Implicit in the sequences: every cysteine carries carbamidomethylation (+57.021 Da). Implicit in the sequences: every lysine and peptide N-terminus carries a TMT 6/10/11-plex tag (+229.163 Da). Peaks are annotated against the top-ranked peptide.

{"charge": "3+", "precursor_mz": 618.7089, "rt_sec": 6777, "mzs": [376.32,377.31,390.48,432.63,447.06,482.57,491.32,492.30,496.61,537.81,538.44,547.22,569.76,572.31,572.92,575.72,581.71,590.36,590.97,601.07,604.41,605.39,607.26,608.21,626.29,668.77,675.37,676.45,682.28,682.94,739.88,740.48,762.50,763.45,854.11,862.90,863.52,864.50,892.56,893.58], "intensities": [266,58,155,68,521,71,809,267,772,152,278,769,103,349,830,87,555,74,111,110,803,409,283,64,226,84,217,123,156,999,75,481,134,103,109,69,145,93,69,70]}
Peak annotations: 376.32 [y1], 377.31 [y1 M+1], 390.48 [b5 2+], 432.63 [y6 2+], 447.06 [b6 2+], 491.32 [y2], 492.30 [y2 M+1], 496.61 [b7 2+], 538.44 [y8 2+], 547.22 [b8 2+], 590.36 [b9 2+], 604.41 [y3], 605.39 [y3 M+1], 626.29 [b10 2+], 675.37 [y4], 676.45 [y4 M+1], 739.88 [b12 2+], 762.50 [y5], 863.52 [y6], 864.50 [y6 M+1], 892.56 [b6]
Top hit: IHGEILVTSAIDK
Certainty: 0.99
Mods: only the fixed ones
Share of listed intensity explained: 57%
Cleavages seen: 8 of 12
From protein: Threonine--tRNA ligase 2, cytoplasmic (TARS3, A2RTX5)
Protein's organism: Homo sapiens
Measured neutral mass: 1853.105 Da
Order not shown by the fragments: I1-I5

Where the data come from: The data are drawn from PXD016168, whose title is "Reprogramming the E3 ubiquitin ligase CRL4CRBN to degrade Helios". Organism of origin: Homo sapiens. Sample conditions: run type: fraction series; strain: Jurkat; material: cells; health: T-cell acute lymphoblastic leukemia cell line; time: 4 hours; tmt channels: vehicle (DMSO) x3, ALV1 1 µM, ALV2 1 µM; fraction: 7. Proteolysis was carried out with trypsin. Run on Orbitrap Fusion Lumos, fragmented with CID. Fragment tolerance: 0.5 m/z.